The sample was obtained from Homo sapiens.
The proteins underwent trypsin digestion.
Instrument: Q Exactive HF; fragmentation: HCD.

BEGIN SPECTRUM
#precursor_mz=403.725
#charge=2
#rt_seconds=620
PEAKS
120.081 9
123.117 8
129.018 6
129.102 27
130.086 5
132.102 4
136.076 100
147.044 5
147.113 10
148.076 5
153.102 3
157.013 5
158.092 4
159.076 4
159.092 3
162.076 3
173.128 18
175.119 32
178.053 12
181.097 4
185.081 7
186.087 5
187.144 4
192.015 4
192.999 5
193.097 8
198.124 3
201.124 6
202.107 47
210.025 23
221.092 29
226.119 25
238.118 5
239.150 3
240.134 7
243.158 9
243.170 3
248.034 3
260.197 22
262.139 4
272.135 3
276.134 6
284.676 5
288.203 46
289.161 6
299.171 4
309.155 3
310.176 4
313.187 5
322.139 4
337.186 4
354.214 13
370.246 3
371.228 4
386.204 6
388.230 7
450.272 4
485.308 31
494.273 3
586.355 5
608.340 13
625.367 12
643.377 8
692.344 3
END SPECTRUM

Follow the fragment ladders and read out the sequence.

A precursor at m/z 403.725 with charge 2+ means a neutral mass of 805.435 Da.

y series read C-terminus first; origin at water plus a proton (19.018):
y1 132.102: +113.084 = L/I
y2 260.197: +128.095 = K
y4 485.308: +225.111 = possibly P + Q
y5 586.355: +101.047 = T
y6 643.377: +57.022 = G
From: last y ion; to: whole peptide (MH+); difference: 163.07 = Y

b ions: N-terminus first, starting mass one proton (1.007):
b2 221.092: +220.085 = possibly G + Y
b3 322.139: +101.047 = T

That gives YGT[gap 225.111]KL; these steps do not settle the rest. Each L may be isoleucine.

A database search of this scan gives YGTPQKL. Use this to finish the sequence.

225.111: PQ, 225.111 by calculation
Its calculated mass is 805.433 Da, and the precursor gives 805.435.

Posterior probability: 95%
Peaks accounted for: y1 at 132.102; y2 at 260.197; y4 at 485.308; y4^2+ at 243.158; y5 at 586.355; y6 at 643.377; b2 at 221.092; b3 at 322.139; y2-NH3 at 243.170; y3-H2O at 370.246; y3-NH3 at 371.228; y5-H2O^2+ at 284.676; y6-H2O at 625.367; y6-H2O^2+ at 313.187; a2 at 193.097; internal PQK at 354.214; imm(Y) at 136.076